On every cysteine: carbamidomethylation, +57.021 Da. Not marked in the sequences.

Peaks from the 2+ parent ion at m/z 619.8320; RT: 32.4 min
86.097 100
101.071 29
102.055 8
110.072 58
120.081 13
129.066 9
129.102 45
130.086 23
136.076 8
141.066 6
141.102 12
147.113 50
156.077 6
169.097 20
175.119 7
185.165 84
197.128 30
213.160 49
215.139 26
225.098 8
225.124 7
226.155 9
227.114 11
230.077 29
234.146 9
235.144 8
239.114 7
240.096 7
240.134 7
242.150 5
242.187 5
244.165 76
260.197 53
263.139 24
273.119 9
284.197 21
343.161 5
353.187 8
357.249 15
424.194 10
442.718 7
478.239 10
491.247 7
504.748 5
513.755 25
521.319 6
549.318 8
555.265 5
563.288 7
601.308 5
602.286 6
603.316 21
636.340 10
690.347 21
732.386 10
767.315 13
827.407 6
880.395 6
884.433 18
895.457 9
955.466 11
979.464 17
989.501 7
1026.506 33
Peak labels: y1 147.113 | y2 260.197 | y5 603.316 | y6 690.347 | y7 827.407 | y8 884.433 | y8++ 442.718 | y9 955.466 | y9++ 478.239 | y10 1026.506 | y10++ 513.755 | y11++ 563.288 | b2 213.160 | b3 284.197 | b6 549.318 | b7 636.340 | b10 979.464 | y1-H2O 129.102 | y1-NH3 130.086 | y2-H2O 242.187 | y10-H2O++ 504.748 | a2 185.165 | a6 521.319 | int AG-CO 101.071 | int AG 129.066 | int HS 225.098 | int VAA 242.150 | immonium L/I 86.097 | immonium H 110.072
Rank 1: LVAAGHSPMDLK, probability 0.99
PTMs: none | Theoretical neutral mass: 1237.6489 Da | Precursor mass error: +0.4 ppm | Bonds covered: 9 of 11 | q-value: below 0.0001 | Protein match: Chaperonin GroEL 1 (groEL1, Q1D3Y5) | Species: Myxococcus xanthus | Precursor neutral mass: 1237.649 Da

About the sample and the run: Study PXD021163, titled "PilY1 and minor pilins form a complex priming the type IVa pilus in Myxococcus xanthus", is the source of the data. The origin of the sample is Myxococcus xanthus DK 1622. Sample conditions: strain: DK1622 derivative. The enzyme used for digestion was trypsin. Measurements were performed with Q Exactive as the instrument.